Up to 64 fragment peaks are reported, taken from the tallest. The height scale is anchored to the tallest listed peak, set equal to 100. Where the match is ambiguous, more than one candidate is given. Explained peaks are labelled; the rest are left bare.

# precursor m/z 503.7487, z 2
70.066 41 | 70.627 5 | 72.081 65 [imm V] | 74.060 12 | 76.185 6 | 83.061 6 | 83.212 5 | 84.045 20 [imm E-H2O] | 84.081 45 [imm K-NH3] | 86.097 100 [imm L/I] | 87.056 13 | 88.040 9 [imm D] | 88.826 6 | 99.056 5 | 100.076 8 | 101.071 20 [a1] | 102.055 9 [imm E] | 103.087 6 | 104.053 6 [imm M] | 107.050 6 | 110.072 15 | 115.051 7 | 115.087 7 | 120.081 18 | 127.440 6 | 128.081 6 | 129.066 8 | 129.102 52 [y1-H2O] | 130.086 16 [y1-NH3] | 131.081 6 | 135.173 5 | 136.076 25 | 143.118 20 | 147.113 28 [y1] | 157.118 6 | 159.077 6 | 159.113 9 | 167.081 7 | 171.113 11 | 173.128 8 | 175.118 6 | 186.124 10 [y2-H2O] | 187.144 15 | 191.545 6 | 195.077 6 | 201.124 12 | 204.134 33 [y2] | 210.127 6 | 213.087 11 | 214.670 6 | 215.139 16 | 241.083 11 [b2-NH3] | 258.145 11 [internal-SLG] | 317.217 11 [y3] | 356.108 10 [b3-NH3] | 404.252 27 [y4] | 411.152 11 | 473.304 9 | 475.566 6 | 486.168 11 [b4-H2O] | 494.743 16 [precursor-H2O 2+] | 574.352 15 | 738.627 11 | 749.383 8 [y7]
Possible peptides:
  QEDMVSLGK, 0.99
Mods: none
Chemical formula: C41H71N11O16S
Calculated mass: 1005.4801 Da
Error: +2.7 ppm
Cleavages seen: 5 of 8
Taxon: Anaerostipes caccae
Precursor neutral mass: 1005.483 Da
Order taken from the database: Q1-E2, D3-V5

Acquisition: Species listed for the study: Anaerostipes caccae and Pseudoramibacter alactolyticus. Sample conditions: material: cells; time: mid-exponential phase. Protease: trypsin. Data were collected with HCD fragmentation on Q Exactive.